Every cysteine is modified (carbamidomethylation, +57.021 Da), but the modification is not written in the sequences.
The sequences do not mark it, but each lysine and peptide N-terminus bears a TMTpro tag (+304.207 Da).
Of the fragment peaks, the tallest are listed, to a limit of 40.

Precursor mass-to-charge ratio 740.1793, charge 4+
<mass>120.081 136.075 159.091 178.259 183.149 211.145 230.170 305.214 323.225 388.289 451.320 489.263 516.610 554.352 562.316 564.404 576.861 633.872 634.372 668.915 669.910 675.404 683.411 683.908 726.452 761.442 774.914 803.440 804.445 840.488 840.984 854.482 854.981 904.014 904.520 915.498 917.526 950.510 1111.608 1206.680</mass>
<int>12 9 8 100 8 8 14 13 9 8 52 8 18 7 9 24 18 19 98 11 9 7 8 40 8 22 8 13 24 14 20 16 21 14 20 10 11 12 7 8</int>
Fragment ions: y1+ = 451.320, y2+ = 564.404, b2+ = 562.316, b3+ = 675.404, b4++ = 554.352, b8++ = 761.442, b9++ = 854.482, b10++ = 904.014, imm W = 159.091, tag ion = 305.214, b9++ M+1 = 854.981, b10++ M+1 = 904.520
ID: EQIKLDEGWVPLETM[+15.9949]IK (0.99)
Explained intensity: 29%
Cleavages seen: 8 of 16
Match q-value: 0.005
Protein: Lupus La protein homolog (Ssb, P32067)
Measured neutral mass: 2956.688 Da

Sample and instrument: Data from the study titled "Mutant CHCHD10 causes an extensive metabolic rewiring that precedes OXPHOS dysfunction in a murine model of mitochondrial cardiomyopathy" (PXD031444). The sample was obtained from Mus musculus. Sample details: material: heart. Protease used: trypsin. Which instrument and fragmentation? Orbitrap Fusion Lumos and HCD.